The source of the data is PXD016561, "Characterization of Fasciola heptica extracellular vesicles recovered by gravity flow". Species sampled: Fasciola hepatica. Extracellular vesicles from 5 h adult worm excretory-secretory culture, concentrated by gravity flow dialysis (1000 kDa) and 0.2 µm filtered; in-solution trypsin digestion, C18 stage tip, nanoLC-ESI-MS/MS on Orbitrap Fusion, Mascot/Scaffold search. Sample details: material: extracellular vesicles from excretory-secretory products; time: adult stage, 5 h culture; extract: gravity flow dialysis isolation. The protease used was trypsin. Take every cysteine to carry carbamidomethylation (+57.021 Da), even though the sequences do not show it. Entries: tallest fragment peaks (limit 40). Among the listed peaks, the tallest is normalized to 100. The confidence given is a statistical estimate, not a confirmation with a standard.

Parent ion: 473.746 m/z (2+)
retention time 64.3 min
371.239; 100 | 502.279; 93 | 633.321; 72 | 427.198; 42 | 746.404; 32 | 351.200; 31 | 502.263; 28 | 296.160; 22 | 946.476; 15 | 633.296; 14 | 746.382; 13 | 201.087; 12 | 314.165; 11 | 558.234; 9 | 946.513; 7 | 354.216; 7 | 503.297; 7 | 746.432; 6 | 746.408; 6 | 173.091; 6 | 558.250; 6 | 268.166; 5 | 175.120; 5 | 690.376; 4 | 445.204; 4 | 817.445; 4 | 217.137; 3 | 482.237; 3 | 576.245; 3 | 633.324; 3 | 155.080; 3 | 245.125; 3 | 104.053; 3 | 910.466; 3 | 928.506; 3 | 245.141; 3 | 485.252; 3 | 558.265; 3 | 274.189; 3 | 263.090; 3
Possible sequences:
* EALMMPVR	99%
PTMs: none; Chemical formula: C40H71N11O11S2; Share of listed intensity explained: 72%; Backbone bonds with an ion: 7 of 7; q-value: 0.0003; Taxon: Fasciola hepatica; Stretches of unproven order: none
Fragment matches: 104.053 M immonium | 173.091 a2 | 175.120 y1 | 201.087 b2 | 263.090 int. MM | 274.189 y2 | 296.160 b3-H2O | 314.165 b3 | 354.216 y3-NH3 | 371.239 y3 | 427.198 b4-H2O | 445.204 b4 | 485.252 y4-NH3 | 502.279 y4 | 558.234 b5-H2O | 576.245 b5 | 633.321 y5 | 746.404 y6 | 817.445 y7